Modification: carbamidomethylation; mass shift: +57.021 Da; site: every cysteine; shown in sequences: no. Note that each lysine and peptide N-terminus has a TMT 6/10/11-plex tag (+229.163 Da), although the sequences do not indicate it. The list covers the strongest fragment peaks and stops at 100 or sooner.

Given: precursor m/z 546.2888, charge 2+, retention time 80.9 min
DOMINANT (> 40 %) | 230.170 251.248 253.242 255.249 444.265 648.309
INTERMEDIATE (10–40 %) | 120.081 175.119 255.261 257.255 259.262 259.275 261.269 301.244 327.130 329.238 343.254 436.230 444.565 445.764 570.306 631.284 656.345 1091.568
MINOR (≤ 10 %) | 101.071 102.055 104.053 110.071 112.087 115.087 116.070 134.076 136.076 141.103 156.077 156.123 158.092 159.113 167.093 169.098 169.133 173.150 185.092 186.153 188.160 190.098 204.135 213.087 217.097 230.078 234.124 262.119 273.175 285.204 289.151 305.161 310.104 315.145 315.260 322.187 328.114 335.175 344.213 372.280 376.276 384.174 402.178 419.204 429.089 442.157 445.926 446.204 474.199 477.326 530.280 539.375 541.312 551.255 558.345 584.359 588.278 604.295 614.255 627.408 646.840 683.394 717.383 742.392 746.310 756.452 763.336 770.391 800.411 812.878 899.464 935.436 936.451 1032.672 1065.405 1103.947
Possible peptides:
1. VDPDNFR, 99%
Formula: C45[13C]4H75N12[15N]O15
Precursor mass error: +1.9 ppm
Explained intensity: 44%
Bond coverage: 6 of 6
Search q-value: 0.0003
Precursor neutral mass: 1090.563 Da
Matched peaks: 648.309 (y5); 230.170 (whole tag); 444.265 (b2); 436.230 (y3); 175.119 (y1); 656.345 (b4); 120.081 (F immonium); 1091.568 (p); 329.238 (b1); 301.244 (a1); 327.130 (int(PDN)); 631.284 (y5-NH3); 158.092 (y1-NH3); 770.391 (b5); 305.161 (y2-NH3); 419.204 (y3-NH3); 322.187 (y2); 474.199 (int(PDNF)); 328.114 (int(DPD)); 551.255 (y4); 742.392 (a5); 763.336 (y6); 746.310 (y6-NH3); 112.087 (R-NH3 immonium); 442.157 (int(DPDN)); 541.312 (b3)

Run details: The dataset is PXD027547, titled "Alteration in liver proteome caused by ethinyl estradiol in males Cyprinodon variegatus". The sample under study is from Cyprinodon variegatus. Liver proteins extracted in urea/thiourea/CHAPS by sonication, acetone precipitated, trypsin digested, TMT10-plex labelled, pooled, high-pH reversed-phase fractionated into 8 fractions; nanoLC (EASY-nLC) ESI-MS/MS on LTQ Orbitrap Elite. Recorded for this sample: run type: fraction series; material: liver; sex: male; TMT mix: 5 ethinyl estradiol 100 ng/L pools and 5 solvent control (DMSO) pools; time: 7 days exposure. Cleavage enzyme: trypsin. Tandem mass spectra were obtained on LTQ Orbitrap Elite.